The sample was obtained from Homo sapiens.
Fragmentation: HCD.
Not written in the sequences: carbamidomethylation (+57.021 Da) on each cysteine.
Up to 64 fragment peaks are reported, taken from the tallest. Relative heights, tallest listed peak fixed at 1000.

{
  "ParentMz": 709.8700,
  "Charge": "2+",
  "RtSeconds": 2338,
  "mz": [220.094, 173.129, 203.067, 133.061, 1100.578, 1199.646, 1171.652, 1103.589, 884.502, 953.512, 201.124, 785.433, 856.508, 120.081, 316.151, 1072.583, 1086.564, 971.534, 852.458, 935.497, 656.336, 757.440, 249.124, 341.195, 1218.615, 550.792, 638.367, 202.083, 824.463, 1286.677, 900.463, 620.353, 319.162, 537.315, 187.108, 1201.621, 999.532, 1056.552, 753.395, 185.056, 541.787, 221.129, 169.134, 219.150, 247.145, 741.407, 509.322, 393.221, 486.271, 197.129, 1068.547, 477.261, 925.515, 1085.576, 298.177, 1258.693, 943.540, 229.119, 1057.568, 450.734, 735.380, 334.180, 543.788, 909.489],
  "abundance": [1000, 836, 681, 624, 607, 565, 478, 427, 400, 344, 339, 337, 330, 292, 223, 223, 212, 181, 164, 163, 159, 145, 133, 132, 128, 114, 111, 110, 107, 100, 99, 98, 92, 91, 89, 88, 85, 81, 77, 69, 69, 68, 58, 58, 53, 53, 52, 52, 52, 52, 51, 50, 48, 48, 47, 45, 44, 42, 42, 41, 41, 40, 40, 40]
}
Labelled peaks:
m/z 133.061: y1
m/z 220.094: y2
m/z 319.162: y3
m/z 1103.589: y10
m/z 1218.615: y11
m/z 201.124: b2
m/z 316.151: b3
m/z 656.336: b6
m/z 753.395: b7
m/z 852.458: b8
m/z 953.512: b9
m/z 477.261: b9++
m/z 1100.578: b10
m/z 550.792: b10++
m/z 1199.646: b11
m/z 1286.677: b12
m/z 202.083: y2-H2O
m/z 203.067: y2-NH3
m/z 1085.576: y10-H2O
m/z 1086.564: y10-NH3
m/z 543.788: y10-NH3++
m/z 735.380: b7-H2O
m/z 935.497: b9-H2O
m/z 541.787: b10-H2O++
m/z 173.129: a2
m/z 824.463: a8
m/z 925.515: a9
m/z 1072.583: a10
m/z 1171.652: a11
m/z 169.134: internal PV-CO
m/z 187.108: internal VS
m/z 197.129: internal PV
m/z 219.150: internal FV-CO
m/z 221.129: internal TF-CO
m/z 229.119: internal LD
m/z 247.145: internal FV
m/z 249.124: internal TF
m/z 298.177: internal PVT
m/z 334.180: internal FVS
m/z 341.195: internal PSR
m/z 537.315: internal PSRPV
m/z 638.367: internal PSRPVT
m/z 120.081: F immonium
First choice: SLDPSRPVTFVSN
Confidence: 99%
Modified residues: none | Calculated mass: 1417.7201 Da | Intensity explained: 80% | Source protein: Beta-glucuronidase (GUSB, P08236) | Protein's organism: Homo sapiens | Order not shown by the fragments: S1-L2, P4-R6